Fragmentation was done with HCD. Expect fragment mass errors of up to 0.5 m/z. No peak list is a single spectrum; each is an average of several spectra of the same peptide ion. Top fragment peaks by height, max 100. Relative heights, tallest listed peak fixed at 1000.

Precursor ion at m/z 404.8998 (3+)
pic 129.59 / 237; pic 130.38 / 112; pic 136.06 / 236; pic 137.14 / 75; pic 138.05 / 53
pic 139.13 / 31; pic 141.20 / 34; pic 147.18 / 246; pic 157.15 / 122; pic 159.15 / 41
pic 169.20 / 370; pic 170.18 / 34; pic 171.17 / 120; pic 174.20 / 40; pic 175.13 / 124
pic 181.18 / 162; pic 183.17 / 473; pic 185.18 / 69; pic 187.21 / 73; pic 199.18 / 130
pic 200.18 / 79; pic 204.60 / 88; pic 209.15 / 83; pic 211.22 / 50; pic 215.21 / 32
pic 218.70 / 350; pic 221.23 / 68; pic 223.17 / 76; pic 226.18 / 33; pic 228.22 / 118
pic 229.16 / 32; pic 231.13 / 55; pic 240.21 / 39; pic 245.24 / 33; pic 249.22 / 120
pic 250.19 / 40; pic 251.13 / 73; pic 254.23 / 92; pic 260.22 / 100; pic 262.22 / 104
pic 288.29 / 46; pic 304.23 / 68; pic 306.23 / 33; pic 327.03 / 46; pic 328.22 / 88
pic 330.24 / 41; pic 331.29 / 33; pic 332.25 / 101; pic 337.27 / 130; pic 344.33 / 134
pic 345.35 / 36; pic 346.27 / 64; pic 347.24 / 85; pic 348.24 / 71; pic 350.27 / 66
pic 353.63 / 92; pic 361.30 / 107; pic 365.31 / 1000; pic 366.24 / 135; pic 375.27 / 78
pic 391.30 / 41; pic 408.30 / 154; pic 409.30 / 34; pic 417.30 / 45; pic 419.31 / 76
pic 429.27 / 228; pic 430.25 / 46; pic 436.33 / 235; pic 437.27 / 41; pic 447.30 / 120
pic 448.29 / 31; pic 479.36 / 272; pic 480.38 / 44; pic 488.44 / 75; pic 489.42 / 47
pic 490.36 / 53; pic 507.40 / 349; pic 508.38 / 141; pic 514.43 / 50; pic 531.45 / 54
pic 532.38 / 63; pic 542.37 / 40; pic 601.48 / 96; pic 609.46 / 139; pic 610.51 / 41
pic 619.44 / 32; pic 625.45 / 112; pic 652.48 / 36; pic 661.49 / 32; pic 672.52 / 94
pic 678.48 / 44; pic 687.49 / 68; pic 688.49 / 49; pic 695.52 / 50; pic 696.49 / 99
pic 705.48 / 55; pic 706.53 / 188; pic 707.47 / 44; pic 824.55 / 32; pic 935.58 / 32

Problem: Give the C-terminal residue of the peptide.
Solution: Residue: lysine (K).

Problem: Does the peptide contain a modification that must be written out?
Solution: Nope.

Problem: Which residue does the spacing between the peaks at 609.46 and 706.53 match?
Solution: The gap comes to 97.07. The residue that fits is proline (P), residue mass 97.05.

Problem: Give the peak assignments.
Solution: y1+ (147.18), y3++ (181.18), b3++ (183.17), b2-NH3+ (211.22), b4++ (218.70), b2+ (228.22), b5++ (254.23), y2+ (260.22), a3+ (337.27), y3-NH3+ or b7-H2O++ (344.33), b3-H2O+ (347.24), y3+ (361.30), b3+ (365.31), b3+ M+1 (366.24), a4+ (408.30), b4-NH3+ (419.31), b4+ (436.33), b4+ M+1 (437.27), b5+ (507.40), y4+ (508.38), y5+ (609.46), y5+ M+1 (610.51), b7-H2O+ (687.49), b7+ (705.48), y6+ (706.53), y6+ M+1 (707.47), b9-H2O+ (935.58)

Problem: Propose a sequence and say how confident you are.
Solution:
1) RAHAAPTFTIK [99%]